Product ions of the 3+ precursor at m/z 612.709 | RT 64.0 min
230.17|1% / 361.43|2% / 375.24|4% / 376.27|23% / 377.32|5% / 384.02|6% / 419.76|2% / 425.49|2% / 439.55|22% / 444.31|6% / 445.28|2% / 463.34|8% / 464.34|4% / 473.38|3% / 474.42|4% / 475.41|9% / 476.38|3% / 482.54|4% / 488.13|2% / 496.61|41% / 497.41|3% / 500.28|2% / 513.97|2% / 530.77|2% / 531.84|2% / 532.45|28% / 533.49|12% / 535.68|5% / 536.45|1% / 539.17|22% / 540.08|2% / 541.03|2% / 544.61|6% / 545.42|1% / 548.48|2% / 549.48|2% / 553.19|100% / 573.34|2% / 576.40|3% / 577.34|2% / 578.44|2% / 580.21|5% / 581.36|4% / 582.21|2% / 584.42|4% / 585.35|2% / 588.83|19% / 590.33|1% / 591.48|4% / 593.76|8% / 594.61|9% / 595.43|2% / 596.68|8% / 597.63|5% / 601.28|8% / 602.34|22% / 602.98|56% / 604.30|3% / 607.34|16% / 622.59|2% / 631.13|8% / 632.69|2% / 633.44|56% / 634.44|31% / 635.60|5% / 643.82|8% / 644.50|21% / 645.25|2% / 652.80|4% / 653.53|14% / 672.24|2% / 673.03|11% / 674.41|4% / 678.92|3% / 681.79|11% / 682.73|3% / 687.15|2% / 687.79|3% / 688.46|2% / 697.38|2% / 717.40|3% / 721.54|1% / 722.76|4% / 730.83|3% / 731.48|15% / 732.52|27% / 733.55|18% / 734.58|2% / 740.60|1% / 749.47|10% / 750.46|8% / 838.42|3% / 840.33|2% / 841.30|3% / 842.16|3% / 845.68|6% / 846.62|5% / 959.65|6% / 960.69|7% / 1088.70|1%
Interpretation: [TMT6plex]-TIPAHQNLVTGVK[TMT6plex]
Confidence: 99%
Mods: a TMT 6/10/11-plex tag on the N-terminus and a TMT 6/10/11-plex tag on K13
Calculated mass: 1835.1035 Da
Backbone bonds with an ion: 9 of 12
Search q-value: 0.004
Protein: U4/U6 small nuclear ribonucleoprotein Prp4 (PRPF4, O43172)
Protein's organism: Homo sapiens
Precursor neutral mass: 1835.105 Da
Order taken from the database: T1-I2, P3-H5
Ion assignments: 376.27: y1, 377.32: y1 M+1, 439.55: b6++, 444.31: b2, 445.28: b2 M+1, 475.41: y2, 476.38: y2 M+1, 496.61: b7++, 532.45: y3, 533.49: y3 M+1, 553.19: b8++, 602.34: b9++, 633.44: y4, 634.44: y4 M+1, 643.82: b10-H2O++, 681.79: b11++, 732.52: y5, 749.47: b5, 845.68: y6, 959.65: y7

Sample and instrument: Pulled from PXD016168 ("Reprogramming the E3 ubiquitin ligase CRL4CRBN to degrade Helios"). The origin of the sample is Homo sapiens. Sample details: run type: fraction series; strain: Jurkat; material: cells; health: T-cell acute lymphoblastic leukemia cell line; time: 4 hours; tmt channels: vehicle (DMSO) x3, ALV1 1 µM, ALV2 1 µM; fraction: 22. Protease used: trypsin. For these measurements the instrument was Orbitrap Fusion Lumos and fragmentation was done by CID. Fragments were measured at unit resolution, so match them within 0.5 m/z.